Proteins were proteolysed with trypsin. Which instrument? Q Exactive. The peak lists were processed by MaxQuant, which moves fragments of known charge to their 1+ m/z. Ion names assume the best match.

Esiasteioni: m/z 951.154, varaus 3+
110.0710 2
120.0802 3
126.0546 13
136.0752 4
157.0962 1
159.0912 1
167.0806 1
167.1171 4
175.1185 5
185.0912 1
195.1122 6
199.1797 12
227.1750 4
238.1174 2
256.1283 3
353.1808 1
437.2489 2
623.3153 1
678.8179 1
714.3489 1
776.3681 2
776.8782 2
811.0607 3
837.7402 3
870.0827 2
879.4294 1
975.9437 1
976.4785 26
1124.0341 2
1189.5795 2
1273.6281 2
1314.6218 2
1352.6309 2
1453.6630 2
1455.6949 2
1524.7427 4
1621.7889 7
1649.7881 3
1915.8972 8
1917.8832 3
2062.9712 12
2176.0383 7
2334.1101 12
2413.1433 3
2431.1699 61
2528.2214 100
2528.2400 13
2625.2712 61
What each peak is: no assignments
Call: unknown
Precursor neutral mass: 2850.440 Da